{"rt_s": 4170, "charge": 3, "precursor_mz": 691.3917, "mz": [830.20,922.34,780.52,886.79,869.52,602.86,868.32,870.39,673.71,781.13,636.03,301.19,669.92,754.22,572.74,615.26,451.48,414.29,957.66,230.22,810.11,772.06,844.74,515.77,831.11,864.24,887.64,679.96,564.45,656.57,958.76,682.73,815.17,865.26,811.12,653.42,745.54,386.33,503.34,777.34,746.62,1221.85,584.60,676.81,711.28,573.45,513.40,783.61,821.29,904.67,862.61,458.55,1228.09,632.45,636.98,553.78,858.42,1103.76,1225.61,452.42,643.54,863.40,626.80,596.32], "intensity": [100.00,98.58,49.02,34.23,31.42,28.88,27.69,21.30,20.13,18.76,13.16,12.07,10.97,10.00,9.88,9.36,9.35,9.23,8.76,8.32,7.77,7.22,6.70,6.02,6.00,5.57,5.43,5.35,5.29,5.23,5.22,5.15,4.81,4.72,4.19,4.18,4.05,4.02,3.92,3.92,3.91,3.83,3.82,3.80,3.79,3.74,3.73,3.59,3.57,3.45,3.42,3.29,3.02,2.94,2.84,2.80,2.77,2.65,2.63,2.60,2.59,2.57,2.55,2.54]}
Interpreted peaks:
830.20	y(11)^2+
922.34	y(13)^2+
780.52	y(10)^2+
886.79	y(12)^2+
636.03	b(11)^2+
301.19	b(3)
572.74	y(7)^2+
615.26	y(13)^3+
451.48	y(1)
414.29	b(4)
230.22	b(2)
564.45	y(2)
386.33	a(4)
513.40	b(5)
452.42	y(1) isotope
Interpretation: TQAIVC(cam)QQLDLTHLK(tmtpro) (very high, 99%)
Mass error: +5.4 ppm
Cleavages seen: 8 of 14
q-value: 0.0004
Protein's organism: Homo sapiens
Neutral mass: 2071.153 Da

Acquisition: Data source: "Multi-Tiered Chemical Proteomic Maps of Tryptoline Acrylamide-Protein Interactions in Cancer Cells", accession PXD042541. The analysed material came from Homo sapiens. Recorded for this sample: strain: Ramos; material: cells. Proteolytic enzyme: trypsin. Fragmentation was carried out by CID. Fragment m/z values are accurate only to about 0.5.